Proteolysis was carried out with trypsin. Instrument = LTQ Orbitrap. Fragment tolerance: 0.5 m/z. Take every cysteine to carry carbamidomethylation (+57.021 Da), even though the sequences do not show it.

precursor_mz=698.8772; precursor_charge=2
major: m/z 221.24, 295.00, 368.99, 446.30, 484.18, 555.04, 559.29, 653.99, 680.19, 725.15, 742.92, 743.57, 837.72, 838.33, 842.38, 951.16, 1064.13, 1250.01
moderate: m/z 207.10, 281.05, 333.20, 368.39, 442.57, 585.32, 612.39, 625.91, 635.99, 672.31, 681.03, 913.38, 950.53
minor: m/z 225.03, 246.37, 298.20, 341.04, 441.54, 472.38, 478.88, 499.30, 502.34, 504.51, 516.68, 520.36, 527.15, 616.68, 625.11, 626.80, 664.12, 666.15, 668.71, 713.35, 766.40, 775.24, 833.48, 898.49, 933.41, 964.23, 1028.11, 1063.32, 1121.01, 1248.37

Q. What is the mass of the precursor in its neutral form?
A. That works out to 1395.740 Da: (m/z − 1.00728) × 2.

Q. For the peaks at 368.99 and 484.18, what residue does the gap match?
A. The spacing comes out at 115.19. That corresponds to aspartate (D), residue mass 115.03.

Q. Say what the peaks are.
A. 333.20 y2 +WK; 446.30 y3 +L; 559.29 y4 +L; 672.31 y5 +L; 743.57 y6 +A; 842.38 y7 +V; 913.38 y8 +A; 368.99 b4; 484.18 b5 +D; 555.04 b6 +A; 653.99 b7 +V; 725.15 b8 +A; 838.33 b9 +L; 951.16 b10 +L; 281.05 b3-NH3; 635.99 b7-H2O; 933.41 b10-H2O; 341.04 a4; 527.15 a6

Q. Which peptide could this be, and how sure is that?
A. (-17.03)-QDAADAVALLLWK, probability 99%

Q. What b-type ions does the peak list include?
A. b4, b5, b6, b7, b8, b9 and b10.

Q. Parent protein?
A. Os08g0339200 protein (Os08g0339200, Q6Z0F0), residues 176 to 188.

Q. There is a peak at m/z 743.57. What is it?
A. Assignment for m/z 743.57: y6, i.e. the last 6 residues (ALLLWK), charge 1+.

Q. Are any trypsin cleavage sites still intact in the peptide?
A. Missed cleavages: none.